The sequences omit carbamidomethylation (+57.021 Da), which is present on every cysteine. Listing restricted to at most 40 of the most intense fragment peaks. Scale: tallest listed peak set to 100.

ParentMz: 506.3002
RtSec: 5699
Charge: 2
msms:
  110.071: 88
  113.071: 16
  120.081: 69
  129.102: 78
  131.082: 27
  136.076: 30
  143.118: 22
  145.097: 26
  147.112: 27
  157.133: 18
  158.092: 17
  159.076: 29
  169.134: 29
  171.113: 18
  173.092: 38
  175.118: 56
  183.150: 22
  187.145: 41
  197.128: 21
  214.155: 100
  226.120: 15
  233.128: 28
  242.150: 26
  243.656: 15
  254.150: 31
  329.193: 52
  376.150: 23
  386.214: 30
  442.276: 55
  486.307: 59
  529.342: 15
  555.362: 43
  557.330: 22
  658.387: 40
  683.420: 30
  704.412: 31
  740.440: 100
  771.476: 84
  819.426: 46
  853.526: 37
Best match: GTLGQILGPR (near certain)
Modifications: none
Calculated mass: 1010.5873 Da
Precursor mass error: -1.4 ppm
Share of listed intensity explained: 29%
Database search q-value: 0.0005
Protein match: Large ribosomal subunit protein uL1 (rplA, Q1LI17)
Species: Cupriavidus metallidurans
Peptide ends: one end was not made by the enzyme
Peak assignments: {"a2": 131.082, "y1-NH3": 158.092, "b2": 159.076, "y1": 175.118, "b3-H2O": 254.150, "y3": 329.193, "y4": 442.276, "y5": 555.362, "b8": 740.440, "y8": 853.526}

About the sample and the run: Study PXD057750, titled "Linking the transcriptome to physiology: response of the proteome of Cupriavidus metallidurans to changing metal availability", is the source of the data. The specimen is from Cupriavidus metallidurans CH34. Proteolysis was carried out with trypsin. The instrument was Orbitrap Exploris 480, and the fragmentation method was HCD.